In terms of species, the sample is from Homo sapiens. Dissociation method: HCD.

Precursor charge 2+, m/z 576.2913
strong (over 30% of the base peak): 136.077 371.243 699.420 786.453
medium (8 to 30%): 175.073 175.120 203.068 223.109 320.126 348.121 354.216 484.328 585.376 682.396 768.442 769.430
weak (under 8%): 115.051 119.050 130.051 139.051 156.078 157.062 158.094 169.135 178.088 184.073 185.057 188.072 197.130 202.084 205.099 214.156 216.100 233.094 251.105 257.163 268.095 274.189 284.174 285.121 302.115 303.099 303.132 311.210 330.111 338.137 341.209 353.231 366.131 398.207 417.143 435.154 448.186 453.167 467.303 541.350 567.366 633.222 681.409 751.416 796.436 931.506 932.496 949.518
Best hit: DSYSNTLPVR, probability 99%
Mods: none; Chemical formula: C49H78N14O18; Monoisotopic mass: 1150.5619 Da; Precursor mass error: +5.4 ppm; Share of listed intensity explained: 90%; Backbone bonds with an ion: 8 of 9; Stretches of unproven order: D1-S2
Peak assignments:
175.120	y(1)
274.189	y(2)
371.243	y(3)
484.328	y(4)
585.376	y(5)
699.420	y(6)
786.453	y(7)
949.518	y(8)
203.068	b(2)
366.131	b(3)
453.167	b(4)
158.094	y(1)-NH3
257.163	y(2)-NH3
353.231	y(3)-H2O
354.216	y(3)-NH3
467.303	y(4)-NH3
567.366	y(5)-H2O
681.409	y(6)-H2O
682.396	y(6)-NH3
341.209	y(6)-H2O^2
768.442	y(7)-H2O
769.430	y(7)-NH3
931.506	y(8)-H2O
932.496	y(8)-NH3
185.057	b(2)-H2O
348.121	b(3)-H2O
435.154	b(4)-H2O
175.073	a(2)
338.137	a(3)
169.135	internal PV-CO
184.073	internal SN-H2O
197.130	internal PV
202.084	internal SN
216.100	internal NT
223.109	internal SY-CO
233.094	internal SY-H2O
251.105	internal SY
285.121	internal SNT-H2O
303.132	internal SNT
136.077	Y immonium